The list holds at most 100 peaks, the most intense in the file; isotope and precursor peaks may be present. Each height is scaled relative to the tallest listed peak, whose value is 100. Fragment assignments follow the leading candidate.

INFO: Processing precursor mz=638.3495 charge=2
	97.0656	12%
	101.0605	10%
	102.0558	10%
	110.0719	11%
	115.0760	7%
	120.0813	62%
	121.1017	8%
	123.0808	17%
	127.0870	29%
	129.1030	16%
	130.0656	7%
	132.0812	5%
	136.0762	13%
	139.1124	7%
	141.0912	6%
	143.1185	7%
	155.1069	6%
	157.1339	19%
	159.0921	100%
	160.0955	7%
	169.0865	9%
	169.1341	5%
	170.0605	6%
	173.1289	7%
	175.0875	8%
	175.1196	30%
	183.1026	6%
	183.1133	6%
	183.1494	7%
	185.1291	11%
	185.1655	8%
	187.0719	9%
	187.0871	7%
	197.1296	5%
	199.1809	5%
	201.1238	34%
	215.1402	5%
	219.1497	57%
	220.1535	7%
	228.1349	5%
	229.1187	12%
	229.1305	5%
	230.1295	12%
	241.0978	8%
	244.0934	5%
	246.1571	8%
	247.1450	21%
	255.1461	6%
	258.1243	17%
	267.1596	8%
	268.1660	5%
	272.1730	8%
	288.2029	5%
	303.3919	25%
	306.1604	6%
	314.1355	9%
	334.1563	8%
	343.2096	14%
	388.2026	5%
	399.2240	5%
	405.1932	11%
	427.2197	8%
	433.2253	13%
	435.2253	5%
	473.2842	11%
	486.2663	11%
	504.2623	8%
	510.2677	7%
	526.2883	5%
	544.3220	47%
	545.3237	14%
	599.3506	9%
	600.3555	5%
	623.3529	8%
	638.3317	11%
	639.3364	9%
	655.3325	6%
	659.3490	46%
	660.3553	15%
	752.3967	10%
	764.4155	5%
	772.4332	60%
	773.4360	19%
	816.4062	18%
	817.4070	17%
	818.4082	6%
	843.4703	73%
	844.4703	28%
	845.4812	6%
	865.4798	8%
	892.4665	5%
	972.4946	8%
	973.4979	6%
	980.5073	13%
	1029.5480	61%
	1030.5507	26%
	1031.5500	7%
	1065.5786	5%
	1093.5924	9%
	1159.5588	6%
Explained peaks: [(175.12, "y1"), (246.16, "y2"), (473.28, "y4"), (544.32, "y5"), (659.35, "y6"), (772.43, "y7"), (843.47, "y8"), (1029.55, "y9"), (247.15, "b2"), (433.23, "b3"), (504.26, "b4"), (219.15, "a2"), (157.13, "int(AL-CO)"), (185.13, "int(AL)"), (187.07, "int(DA)"), (201.12, "int(LD-CO)"), (228.13, "int(NL)"), (229.12, "int(LD)"), (230.13, "int(WA-CO)"), (258.12, "int(WA)"), (306.16, "int(FW-CO)"), (334.16, "int(FW)"), (405.19, "int(FWA)"), (120.08, "imm F"), (159.09, "imm W"), (160.10, "imm W isotope"), (220.15, "a2 isotope"), (545.32, "y5 isotope"), (660.36, "y6 isotope"), (773.44, "y7 isotope"), (844.47, "y8 isotope"), (845.48, "y8 2nd isotope"), (1030.55, "y9 isotope"), (1031.55, "y9 2nd isotope")]
Sequence: VFWALDANLAR
P(correct): 0.99
Error: +5.7 ppm; Explained intensity: 61%; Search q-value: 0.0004; Protein: A-type ATP synthase subunit A (atpA, Q6LYE7); Location: 411-421; Taxon: Methanococcus maripaludis; Observed mass: 1274.684 Da; Order not fixed by the main ion series: V1-F2, N8-L9

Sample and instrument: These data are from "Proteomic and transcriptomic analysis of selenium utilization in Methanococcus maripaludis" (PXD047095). The sample was taken from Methanococcus maripaludis. The sample: strain: JJ (DSM 2067); genome: CP026606; material: cells; medium: McSe medium. The protease here was trypsin. The peptide ions were fragmented by HCD; the mass spectrometer was Q Exactive.